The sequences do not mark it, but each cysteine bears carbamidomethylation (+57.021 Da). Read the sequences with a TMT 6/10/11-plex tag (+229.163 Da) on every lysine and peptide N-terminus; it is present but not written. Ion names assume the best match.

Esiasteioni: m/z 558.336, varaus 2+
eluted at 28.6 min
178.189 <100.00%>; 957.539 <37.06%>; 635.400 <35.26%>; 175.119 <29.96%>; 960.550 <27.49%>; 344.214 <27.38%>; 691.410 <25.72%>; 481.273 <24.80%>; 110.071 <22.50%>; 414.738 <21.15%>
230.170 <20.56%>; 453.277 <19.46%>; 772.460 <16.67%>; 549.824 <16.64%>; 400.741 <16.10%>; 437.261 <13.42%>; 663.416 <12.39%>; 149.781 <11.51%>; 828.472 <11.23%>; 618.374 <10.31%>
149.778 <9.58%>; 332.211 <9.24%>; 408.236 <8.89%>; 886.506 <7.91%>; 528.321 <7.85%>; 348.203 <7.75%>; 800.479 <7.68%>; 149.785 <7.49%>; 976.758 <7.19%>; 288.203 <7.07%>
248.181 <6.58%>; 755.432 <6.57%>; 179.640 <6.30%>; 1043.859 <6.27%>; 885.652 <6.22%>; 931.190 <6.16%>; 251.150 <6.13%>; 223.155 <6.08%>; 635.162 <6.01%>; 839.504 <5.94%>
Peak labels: y1 = 175.119, y2 = 288.203, y5 = 635.400, y6 = 772.460, b1 = 344.214, b2 = 481.273, b4 = 691.410, b5 = 828.472, b5^2 = 414.738, y3-17 = 408.236, y5-17 = 618.374, y6-17 = 755.432, a2 = 453.277, a4 = 663.416, a5 = 800.479, prec-17^2 = 549.824, int. LH-28 = 223.155, int. LH = 251.150, int. HPL = 348.203, H immonium = 110.071, cleaved tag = 230.170
Candidate peptides: {"NHPLHIR": "95%"}
Source protein: 2-hydroxyacyl-CoA lyase 2 (ILVBL, A1L0T0); Position in protein: 328-334; Neutral mass: 1114.657 Da; Residues the ladder does not order: P3-L4

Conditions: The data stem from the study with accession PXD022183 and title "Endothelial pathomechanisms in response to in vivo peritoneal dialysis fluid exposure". The sample comes from Homo sapiens. The protein sample was treated with trypsin for digestion. Fragmentation was carried out by HCD, with Q Exactive as the instrument.